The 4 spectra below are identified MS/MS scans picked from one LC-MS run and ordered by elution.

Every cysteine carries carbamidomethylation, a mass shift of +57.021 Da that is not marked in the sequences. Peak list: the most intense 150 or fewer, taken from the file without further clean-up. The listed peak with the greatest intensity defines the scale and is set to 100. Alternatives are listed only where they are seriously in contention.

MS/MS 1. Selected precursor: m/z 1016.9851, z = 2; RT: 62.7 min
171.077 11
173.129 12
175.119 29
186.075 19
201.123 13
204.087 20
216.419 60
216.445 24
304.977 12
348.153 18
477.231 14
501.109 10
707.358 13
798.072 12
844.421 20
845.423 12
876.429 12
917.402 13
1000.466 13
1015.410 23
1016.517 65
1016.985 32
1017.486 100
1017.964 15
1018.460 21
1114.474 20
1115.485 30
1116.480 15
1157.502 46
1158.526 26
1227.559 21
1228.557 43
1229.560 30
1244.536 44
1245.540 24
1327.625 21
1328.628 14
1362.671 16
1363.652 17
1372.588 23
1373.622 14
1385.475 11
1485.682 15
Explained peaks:
y1	175.12
y9	1157.50
y10	1244.54
y11	1372.59
y12	1485.68
b2	201.12
b4	477.23
b8	876.43
a2	173.13
internal FEA	348.15
y10 iso1	1245.54
Candidate: TVFEALQSPTCHENMIR, probability 90%
Calculated mass: 2031.9506 Da | Matched intensity: 24% | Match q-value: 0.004

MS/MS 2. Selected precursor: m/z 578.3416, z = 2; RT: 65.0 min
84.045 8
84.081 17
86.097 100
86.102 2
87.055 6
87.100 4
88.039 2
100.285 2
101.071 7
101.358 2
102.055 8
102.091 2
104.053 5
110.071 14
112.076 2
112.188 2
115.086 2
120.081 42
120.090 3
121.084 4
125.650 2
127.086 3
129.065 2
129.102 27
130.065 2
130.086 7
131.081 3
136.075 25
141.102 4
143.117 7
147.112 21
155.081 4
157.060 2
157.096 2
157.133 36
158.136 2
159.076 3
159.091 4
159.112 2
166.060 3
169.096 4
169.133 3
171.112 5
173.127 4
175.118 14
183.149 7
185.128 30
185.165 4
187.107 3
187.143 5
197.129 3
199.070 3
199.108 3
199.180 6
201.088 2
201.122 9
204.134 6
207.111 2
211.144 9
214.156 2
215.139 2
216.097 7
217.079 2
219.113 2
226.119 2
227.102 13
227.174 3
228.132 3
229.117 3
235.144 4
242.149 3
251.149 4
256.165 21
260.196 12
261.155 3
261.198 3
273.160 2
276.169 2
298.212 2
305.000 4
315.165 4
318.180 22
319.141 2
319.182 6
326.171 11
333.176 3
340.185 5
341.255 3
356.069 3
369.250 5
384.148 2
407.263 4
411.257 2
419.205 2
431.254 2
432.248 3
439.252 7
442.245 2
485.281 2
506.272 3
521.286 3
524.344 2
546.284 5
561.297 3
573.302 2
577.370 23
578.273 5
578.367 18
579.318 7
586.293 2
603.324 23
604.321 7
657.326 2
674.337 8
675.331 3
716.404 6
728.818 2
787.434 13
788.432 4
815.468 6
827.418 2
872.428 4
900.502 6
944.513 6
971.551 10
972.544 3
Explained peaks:
y1	147.11
y2	204.13
y3	333.18
y4	432.25
y5	546.28
y6	674.34
y7	787.43
y8	900.50
y9	971.55
b2	185.13
b3	256.17
b4	369.25
y1-H2O	129.10
y1-NH3	130.09
y2-NH3	187.11
y3-H2O	315.17
y6-NH3	657.33
y8-NH3++	442.25
a2	157.13
a4	341.26
internal LAL	298.21
immonium E-H2O	84.05
immonium K-NH3	84.08
immonium L/I	86.10
immonium N	87.06
immonium Q	101.07
immonium E	102.06
immonium L/I iso1	87.10
a2 iso1	158.14
y7 iso1	788.43
Candidate: ALALLQNVEGK, probability 99%
Calculated mass: 1154.6659 Da | Matched intensity: 42% | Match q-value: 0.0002

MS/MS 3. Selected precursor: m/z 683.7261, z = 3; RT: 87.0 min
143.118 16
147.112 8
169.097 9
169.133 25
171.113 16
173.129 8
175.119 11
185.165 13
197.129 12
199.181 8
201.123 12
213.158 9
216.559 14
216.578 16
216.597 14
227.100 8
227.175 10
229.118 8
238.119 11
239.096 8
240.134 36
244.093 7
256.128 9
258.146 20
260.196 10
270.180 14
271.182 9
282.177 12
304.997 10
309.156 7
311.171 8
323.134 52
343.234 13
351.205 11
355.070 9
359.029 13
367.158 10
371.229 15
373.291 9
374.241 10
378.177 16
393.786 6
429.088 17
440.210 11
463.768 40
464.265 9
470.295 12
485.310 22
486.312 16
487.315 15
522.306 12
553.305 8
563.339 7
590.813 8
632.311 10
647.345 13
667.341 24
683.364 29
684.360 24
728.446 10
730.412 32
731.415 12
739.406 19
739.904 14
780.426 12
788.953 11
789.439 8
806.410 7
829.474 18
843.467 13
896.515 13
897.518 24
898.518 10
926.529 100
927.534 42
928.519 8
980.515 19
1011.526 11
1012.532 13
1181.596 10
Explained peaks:
y1	147.11
y2	260.20
y3	374.24
y6	730.41
y7	829.47
y8	926.53
y8++	463.77
y17++	896.52
b3	258.15
b4	371.23
b5	470.30
b3-H2O	240.13
a4	343.23
internal GPT-H2O	238.12
internal GPT	256.13
internal LVG	270.18
internal PVN	311.17
internal PVNE	440.21
internal PVNEIN	667.34
y6 iso1	731.42
y8 iso1	927.53
Candidate: GSLLVGVEGPTIPVNEINIK, probability 90%
Calculated mass: 2048.1518 Da | Matched intensity: 37% | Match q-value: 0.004

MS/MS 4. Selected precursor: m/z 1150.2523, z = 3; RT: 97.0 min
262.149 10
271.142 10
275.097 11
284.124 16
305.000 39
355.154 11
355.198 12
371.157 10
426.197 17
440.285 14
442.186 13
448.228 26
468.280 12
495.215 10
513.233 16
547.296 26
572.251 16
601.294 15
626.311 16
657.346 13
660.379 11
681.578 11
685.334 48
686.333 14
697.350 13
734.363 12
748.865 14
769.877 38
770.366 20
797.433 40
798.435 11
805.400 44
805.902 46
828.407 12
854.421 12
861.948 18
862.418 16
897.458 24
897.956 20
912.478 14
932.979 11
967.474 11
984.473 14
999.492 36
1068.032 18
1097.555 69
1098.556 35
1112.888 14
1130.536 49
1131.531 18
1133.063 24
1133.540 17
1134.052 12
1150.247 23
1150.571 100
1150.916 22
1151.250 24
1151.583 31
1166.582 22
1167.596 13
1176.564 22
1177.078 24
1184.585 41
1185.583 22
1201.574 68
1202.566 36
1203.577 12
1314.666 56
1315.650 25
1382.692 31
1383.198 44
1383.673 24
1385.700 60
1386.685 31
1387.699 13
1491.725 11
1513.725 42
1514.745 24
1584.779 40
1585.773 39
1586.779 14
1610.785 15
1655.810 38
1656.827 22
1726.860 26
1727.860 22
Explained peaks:
y2	262.15
y3	448.23
y4	547.30
y5	660.38
y6	797.43
y7	912.48
y8	999.49
y9	1130.54
y10	1201.57
y10++	601.29
y11	1314.67
y12	1385.70
y13	1513.73
y14	1584.78
y15	1655.81
y15++	828.41
y16	1726.86
y22++	1133.06
y23++	1176.56
y27++	1382.69
b4	355.20
b5	468.28
b7	685.33
b10	984.47
b11	1097.56
b12	1184.59
y13-NH3++	748.87
y32-H2O++	1610.79
b12-H2O	1166.58
b29-NH3++	1386.69
a5	440.29
parent+++	1150.25
internal PEG	284.12
internal SPEG	371.16
internal PEGAA	426.20
internal PSGLGC	572.25
b7 iso1	686.33
y6 iso1	798.44
b11 iso1	1098.56
y9 iso1	1131.53
b12 iso1	1185.58
y27++ iso1	1383.20
y14 iso1	1585.77
y14 iso2	1586.78
y15 iso1	1656.83
y16 iso1	1727.86
Candidate: LPSGLGCPTTISPEGAALAAAQALAMSDHIVWSR, probability 85%; PLSGLGCPTTISPEGAALAAAQALAMSDHIVWSR, probability 10%
Calculated mass: 3447.7279 Da | Matched intensity: 60% | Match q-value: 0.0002

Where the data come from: Protease for the digest: trypsin. Recorded with HCD fragmentation (instrument: Q Exactive HF-X).